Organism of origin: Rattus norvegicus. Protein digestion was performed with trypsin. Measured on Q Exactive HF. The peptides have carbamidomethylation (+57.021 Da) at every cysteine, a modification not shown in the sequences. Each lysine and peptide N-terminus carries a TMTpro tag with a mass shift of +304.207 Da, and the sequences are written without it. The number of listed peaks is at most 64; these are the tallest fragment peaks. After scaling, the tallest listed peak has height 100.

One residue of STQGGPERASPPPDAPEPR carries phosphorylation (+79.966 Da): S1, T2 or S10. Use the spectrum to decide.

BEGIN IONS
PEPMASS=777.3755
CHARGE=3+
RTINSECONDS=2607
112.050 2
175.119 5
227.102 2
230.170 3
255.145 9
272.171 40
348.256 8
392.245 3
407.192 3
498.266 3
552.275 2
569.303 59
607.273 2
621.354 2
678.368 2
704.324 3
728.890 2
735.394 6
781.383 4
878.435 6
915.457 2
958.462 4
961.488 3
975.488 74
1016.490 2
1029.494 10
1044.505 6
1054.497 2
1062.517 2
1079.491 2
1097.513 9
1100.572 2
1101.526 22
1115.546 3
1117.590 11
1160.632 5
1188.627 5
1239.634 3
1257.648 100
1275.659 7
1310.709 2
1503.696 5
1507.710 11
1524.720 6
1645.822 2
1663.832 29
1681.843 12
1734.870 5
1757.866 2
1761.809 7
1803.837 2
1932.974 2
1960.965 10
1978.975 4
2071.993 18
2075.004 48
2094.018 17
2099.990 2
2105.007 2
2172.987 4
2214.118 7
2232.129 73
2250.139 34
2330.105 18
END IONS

The position is S10, as in STQGGPERAS(ph)PPPDAPEPR. For b5+ at 735.394, b8+ at 1117.590 and b9+ at 1188.627, S10 gives a match and placement on T2 gives none. The evidence from b5+ at 735.394, b8+ at 1117.590 and b9+ at 1188.627 fits S10 and not S1.

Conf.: 99%
Peak identities:
175.12 → y1+
227.10 → internal PE
255.15 → y2-NH3+
272.17 → y2+
392.25 → b1+
407.19 → internal PPPD
498.27 → y4+
552.28 → y5-NH3+
569.30 → y5+
607.27 → internal PPDAPE
621.35 → b3+
678.37 → b4+
735.39 → b5+
781.38 → y7+
878.44 → y8+
958.46 → y9-NH3+
961.49 → b7+
975.49 → y9+
1044.51 → y10-H3PO4+
1100.57 → b8-NH3+
1115.55 → y11-H3PO4+
1117.59 → b8+
1160.63 → a9+
1188.63 → b9+
1257.65 → b10-H3PO4+
1663.83 → b14-H3PO4+
1734.87 → b15-H3PO4+
1761.81 → b14+
1960.97 → b17-H3PO4+
2330.11 → prec+